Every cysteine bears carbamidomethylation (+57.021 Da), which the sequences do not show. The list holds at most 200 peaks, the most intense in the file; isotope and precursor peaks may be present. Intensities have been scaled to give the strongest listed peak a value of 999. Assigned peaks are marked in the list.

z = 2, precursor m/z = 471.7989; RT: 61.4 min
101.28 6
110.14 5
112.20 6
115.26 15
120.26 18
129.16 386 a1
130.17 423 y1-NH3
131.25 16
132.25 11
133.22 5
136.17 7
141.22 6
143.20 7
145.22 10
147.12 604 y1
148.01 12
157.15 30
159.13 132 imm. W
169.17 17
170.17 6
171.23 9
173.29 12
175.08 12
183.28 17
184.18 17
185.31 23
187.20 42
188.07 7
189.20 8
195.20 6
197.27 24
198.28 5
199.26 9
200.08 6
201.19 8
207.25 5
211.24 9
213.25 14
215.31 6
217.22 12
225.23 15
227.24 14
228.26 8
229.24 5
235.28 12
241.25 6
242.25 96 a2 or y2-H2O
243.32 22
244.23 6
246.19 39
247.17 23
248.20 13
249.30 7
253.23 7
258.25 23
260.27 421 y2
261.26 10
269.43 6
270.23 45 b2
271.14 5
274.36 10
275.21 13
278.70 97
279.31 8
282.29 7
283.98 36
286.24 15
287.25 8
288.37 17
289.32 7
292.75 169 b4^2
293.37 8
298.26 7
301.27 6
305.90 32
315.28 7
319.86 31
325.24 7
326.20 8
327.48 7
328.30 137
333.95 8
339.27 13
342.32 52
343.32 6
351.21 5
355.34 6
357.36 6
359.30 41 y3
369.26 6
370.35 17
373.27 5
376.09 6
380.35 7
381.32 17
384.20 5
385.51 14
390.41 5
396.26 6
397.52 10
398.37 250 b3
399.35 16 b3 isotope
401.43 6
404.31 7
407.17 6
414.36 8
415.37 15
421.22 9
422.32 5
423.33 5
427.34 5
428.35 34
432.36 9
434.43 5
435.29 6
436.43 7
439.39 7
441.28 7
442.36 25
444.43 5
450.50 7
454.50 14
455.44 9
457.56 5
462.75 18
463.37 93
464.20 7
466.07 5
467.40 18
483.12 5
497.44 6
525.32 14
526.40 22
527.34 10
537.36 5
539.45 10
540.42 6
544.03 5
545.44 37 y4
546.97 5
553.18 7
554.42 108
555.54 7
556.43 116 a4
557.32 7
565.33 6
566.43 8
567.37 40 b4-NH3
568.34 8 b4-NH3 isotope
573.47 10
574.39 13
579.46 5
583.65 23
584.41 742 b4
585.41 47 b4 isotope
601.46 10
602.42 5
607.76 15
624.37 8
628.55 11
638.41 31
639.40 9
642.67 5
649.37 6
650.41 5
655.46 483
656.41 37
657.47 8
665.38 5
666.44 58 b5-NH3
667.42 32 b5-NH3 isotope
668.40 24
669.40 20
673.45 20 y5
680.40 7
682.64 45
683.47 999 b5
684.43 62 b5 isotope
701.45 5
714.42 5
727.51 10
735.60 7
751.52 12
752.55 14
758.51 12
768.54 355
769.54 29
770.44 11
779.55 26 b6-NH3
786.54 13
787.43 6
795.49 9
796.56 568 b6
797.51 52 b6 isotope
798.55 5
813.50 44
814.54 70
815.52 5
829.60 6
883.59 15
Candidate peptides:
1) RLQWVLK: 0.99
Molecular formula: C45H75N13O9
Theoretical neutral mass: 941.5811 Da
Cleavages seen: 5 of 6
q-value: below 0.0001
Protein match: Putative major capsid protein (SPN3US_0075, G5DEG8)
Protein's organism: Salmonella phage

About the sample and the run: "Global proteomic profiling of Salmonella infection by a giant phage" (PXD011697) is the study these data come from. The material is from Salmonella phage SPN3US. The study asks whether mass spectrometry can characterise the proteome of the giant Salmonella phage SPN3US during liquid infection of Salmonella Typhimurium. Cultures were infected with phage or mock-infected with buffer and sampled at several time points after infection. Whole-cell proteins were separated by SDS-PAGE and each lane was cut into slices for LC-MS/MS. Digestion protease: trypsin. The instrument was Orbitrap Fusion Lumos. Fragment masses are of low resolution, good to about 0.5 m/z.